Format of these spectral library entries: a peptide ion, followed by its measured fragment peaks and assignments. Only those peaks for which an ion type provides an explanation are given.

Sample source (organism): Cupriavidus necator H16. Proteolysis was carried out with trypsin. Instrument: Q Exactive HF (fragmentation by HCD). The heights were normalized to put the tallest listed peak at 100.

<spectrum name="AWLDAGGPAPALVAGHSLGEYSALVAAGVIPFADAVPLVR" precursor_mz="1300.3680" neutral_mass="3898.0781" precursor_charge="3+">
<m_z>484.323 486.234 542.810 557.270 654.429 671.313 769.455 839.403 840.493 987.564 1017.510 1061.027 1084.615 1096.542 1153.083 1197.699 1202.619 1219.648 1238.138 1296.769 1353.791 1424.826 1466.761 1495.863 1565.825 1594.931 1614.885 1671.917 1684.883 1708.004 2034.020</m_z>
<int>16 3 4 3 12 4 3 5 3 3 3 3 100 6 7 35 5 3 3 13 44 24 3 27 4 10 3 2 2 3 2</int>
<label>"y4" "b4" "y10^2" "b5" "y6" "b7" "y7" "b9" "y8" "y9" "b21^2" "b22^2" "y10" "b23^2" "b24^2" "y11" "b25^2" "b13" "b26^2" "y12" "y13" "y14" "b16-H2O" "y15" "b33^2" "y16" "y33^2" "y35^2" "b18" "y17" "b21"</label>
</spectrum>
Match confidence: 0.99